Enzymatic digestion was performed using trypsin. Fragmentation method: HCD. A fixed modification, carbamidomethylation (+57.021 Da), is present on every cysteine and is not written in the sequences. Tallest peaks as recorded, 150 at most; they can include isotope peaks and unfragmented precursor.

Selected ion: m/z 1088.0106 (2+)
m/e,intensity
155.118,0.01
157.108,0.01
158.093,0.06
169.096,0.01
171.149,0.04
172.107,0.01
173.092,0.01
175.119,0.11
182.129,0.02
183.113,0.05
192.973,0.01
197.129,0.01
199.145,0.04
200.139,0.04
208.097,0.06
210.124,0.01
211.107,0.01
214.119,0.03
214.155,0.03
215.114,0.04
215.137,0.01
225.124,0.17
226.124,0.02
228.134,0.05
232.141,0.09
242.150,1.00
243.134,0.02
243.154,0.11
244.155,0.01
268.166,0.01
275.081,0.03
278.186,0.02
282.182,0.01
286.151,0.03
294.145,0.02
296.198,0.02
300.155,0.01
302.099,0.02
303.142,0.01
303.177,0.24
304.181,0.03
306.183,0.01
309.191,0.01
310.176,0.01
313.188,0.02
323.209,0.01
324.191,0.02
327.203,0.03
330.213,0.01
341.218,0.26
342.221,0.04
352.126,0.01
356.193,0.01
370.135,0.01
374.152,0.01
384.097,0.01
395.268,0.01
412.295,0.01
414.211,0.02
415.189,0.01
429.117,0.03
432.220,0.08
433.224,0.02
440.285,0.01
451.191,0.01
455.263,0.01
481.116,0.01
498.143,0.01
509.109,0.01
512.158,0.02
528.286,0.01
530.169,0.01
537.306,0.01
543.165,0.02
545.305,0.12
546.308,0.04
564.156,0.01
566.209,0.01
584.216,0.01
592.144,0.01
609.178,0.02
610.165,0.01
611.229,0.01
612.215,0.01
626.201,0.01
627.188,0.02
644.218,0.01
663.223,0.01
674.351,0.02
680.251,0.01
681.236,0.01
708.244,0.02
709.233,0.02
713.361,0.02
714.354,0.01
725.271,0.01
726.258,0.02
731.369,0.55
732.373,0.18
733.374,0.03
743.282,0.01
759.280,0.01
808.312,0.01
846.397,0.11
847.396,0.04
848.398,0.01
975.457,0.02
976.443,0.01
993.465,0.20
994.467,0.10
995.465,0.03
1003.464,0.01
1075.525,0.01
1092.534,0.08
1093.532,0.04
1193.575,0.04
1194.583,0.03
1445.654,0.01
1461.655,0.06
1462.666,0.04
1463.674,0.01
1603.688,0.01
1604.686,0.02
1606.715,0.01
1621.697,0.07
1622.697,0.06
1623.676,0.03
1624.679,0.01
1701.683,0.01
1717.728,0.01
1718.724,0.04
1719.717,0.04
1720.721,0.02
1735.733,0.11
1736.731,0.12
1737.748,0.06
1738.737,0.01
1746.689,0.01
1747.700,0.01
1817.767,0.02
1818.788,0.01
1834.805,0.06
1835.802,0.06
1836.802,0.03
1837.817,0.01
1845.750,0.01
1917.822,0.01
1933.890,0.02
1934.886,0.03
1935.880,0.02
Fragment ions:
m/z 157.108: y1-18
m/z 158.093: y1-17
m/z 171.149: internal VV-28
m/z 175.119: y1
m/z 199.145: internal VV
m/z 200.139: internal QV-28
m/z 214.119: internal VN
m/z 214.155: a2
m/z 215.114: y2-17
m/z 215.137: internal EL-28
m/z 225.124: b2-17
m/z 226.124: b2-17 13C
m/z 228.134: internal QV
m/z 232.141: y2
m/z 242.150: b2
m/z 243.134: internal EL
m/z 243.154: b2 13C
m/z 244.155: b2 13C2
m/z 275.081: internal NC
m/z 286.151: y3-17
m/z 300.155: internal GEL
m/z 302.099: internal DGE
m/z 303.177: y3
m/z 304.181: y3 13C
m/z 313.188: internal VVN
m/z 323.209: b3-18
m/z 324.191: b3-17
m/z 327.203: internal QVV
m/z 341.218: b3
m/z 342.221: b3 13C
m/z 370.135: internal NGN[-17.0265]T
m/z 374.152: internal VNC
m/z 412.295: a4
m/z 414.211: y4-18
m/z 415.189: y4-17
m/z 429.117: internal CNGN[-17.0265]
m/z 432.220: y4
m/z 433.224: y4 13C
m/z 440.285: b4
m/z 537.306: b5-17
m/z 545.305: y5
m/z 546.308: y5 13C
m/z 674.351: y6
m/z 713.361: y7-18
m/z 714.354: b6
m/z 731.369: y7
m/z 732.373: y7 13C
m/z 733.374: y7 13C2
m/z 846.397: y8
m/z 847.396: y8 13C
m/z 848.398: y8 13C2
m/z 975.457: y9-18
m/z 976.443: y9-17
m/z 993.465: y9
m/z 994.467: y9 13C
m/z 995.465: y9 13C2
m/z 1092.534: y10
m/z 1093.532: y10 13C
m/z 1193.575: y11
m/z 1194.583: y11 13C
m/z 1461.655: y14
m/z 1462.666: y14 13C
m/z 1463.674: y14 13C2
m/z 1603.688: y15-18
m/z 1604.686: y15-18 13C
m/z 1621.697: y15
m/z 1622.697: y15 13C
m/z 1717.728: y16-18
m/z 1718.724: y16-17
m/z 1719.717: y16-17 13C
m/z 1720.721: y16-17 13C2
m/z 1735.733: y16
m/z 1736.731: y16 13C
m/z 1737.748: y16 13C2
m/z 1738.737: y16 13C3
m/z 1817.767: y17-17
m/z 1834.805: y17
m/z 1835.802: y17 13C
m/z 1836.802: y17 13C2
m/z 1837.817: y17 13C3
First choice: LQVVNCNGN[-17.0265]TVFDGELEAGR (confidence 0.35); alternatively LQVVNCN[-17.0265]GNTVFDGELEAGR (confidence 0.35); alternatively another sequence or form (confidence 0.30)
Same sequence; the site is what is uncertain.